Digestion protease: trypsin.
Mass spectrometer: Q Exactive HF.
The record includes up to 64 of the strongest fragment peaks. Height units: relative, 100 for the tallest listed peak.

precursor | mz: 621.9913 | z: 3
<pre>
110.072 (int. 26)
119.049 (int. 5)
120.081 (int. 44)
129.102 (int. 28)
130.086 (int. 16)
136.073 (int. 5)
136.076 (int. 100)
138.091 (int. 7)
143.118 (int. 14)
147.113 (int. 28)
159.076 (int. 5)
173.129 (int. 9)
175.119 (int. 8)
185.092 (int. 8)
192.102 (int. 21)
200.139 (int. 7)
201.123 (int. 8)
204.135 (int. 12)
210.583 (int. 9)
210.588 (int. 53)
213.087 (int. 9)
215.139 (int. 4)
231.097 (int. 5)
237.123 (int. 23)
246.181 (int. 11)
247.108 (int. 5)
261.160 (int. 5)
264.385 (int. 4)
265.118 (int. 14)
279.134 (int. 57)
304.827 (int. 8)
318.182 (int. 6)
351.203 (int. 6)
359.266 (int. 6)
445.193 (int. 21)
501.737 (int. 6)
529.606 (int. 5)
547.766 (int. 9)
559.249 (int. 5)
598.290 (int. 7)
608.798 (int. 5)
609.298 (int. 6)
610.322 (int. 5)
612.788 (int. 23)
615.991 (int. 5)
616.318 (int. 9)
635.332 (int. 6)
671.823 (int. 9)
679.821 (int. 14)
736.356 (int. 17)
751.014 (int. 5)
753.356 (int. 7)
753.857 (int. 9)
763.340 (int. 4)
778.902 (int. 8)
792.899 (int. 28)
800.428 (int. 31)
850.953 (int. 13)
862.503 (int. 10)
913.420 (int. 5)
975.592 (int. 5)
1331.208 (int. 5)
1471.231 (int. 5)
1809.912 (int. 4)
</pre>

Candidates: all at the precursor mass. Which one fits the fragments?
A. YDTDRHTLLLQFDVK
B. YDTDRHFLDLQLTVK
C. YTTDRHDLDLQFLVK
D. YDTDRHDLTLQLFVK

Option: C; peptide: YTTDRHDLDLQFLVK.

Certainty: secure, 99%
Identified fragments: 136.08 -> imm(Y); 120.08 -> imm(F); 800.43 -> y13²⁺; 129.10 -> y1-H2O; 147.11 -> y1; 110.07 -> imm(H); 237.12 -> a2; 445.19 -> b7²⁺; 130.09 -> y1-NH3; 679.82 -> b11²⁺; 265.12 -> b2; 850.95 -> y14²⁺; 246.18 -> y2; 862.50 -> y7; 616.32 -> precursor-NH3³⁺; 753.86 -> b12²⁺ 13C; 753.36 -> b12²⁺; 501.74 -> b8²⁺; 359.27 -> y3; 559.25 -> b9²⁺; 615.99 -> precursor-H2O³⁺; 247.11 -> b2-H2O; 261.16 -> internal FL; 975.59 -> y8